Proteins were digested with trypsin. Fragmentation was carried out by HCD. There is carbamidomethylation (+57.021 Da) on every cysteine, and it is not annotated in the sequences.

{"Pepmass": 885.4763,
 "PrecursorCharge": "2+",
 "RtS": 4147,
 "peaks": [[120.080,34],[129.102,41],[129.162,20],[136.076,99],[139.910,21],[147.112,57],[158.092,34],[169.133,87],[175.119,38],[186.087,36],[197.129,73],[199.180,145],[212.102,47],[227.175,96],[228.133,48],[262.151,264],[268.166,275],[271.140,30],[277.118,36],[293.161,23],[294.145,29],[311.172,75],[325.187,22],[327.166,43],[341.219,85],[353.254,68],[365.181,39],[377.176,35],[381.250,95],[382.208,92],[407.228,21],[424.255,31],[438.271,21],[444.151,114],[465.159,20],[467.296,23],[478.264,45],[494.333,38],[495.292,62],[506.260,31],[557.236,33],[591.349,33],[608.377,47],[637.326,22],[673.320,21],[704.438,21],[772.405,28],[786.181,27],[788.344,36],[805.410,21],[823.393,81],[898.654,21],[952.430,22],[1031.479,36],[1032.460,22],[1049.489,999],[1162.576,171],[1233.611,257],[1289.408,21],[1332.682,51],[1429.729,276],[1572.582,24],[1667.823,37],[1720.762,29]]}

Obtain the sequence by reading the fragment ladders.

The precursor has m/z 885.4763 and charge 2+, which gives a neutral mass of 1768.938 Da.

y ladder, read from the C-terminal end, beginning with water plus a proton (19.018):
y1 175.119: +156.101 = R
y2 262.151: +87.032 = S
y3 377.176: +115.025 = D
y5 637.326: +260.150 = a gap consistent with F + L/I
y? 823.393: +186.067 = a gap consistent with W, or A + D, or E + G
y? 952.430: +129.037 = E
y? 1049.489: +97.059 = P
y? 1162.576: +113.087 = L/I
y? 1233.611: +71.035 = A
y? 1332.682: +99.071 = V
y? 1429.729: +97.047 = P
Difference between MH+ and the last y ion: 340.22 = unidentified residues

b series, read from the N-terminus, beginning at a proton (1.007):
b2 227.175: +226.168 = maybe L/I + L/I
b3 341.219: +114.044 = N
b4 438.271: +97.052 = P
b6 608.377: +170.106 = a gap consistent with A + V, or G + L/I

So far the sequence reads {226.168}NPVALPE{186.067}{260.150}DSR, with masses in place of the unread parts. Leu and Ile weigh the same, so both are written L.

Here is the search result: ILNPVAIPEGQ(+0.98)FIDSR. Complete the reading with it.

The gap of 226.168 is IL, calculated 226.168.
The gap of 186.067 is GQ(+0.98), calculated 186.064.
The gap of 260.150 is FI, calculated 260.152.
Total: 1768.936 Da calculated, 1768.938 Da from the precursor.

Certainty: very high, 99%
Annotation: {"immonium F": 120.08, "y1-17": 158.09, "PV-28 internal": 169.13, "y1": 175.12, "PV internal": 197.13, "a2": 199.18, "NP internal": 212.10, "b2": 227.18, "LN internal": 228.13, "y2": 262.15, "PVA internal": 268.17, "Q(+0.98)F internal": 277.12, "NPV internal": 311.17, "LNP internal": 325.19, "b3": 341.22, "y3": 377.18, "PVAI internal": 381.25, "NPVA internal": 382.21, "LNPV internal": 424.26, "b4": 438.27, "b6-17": 591.35, "b6": 608.38, "y5": 637.33, "PEGQ(+0.98)FI internal": 673.32, "b7-17": 704.44, "y7": 823.39, "y8": 952.43, "y9-18": 1031.48, "y9-17": 1032.46, "y9": 1049.49, "y10": 1162.58, "y11": 1233.61, "y12": 1332.68, "y13": 1429.73}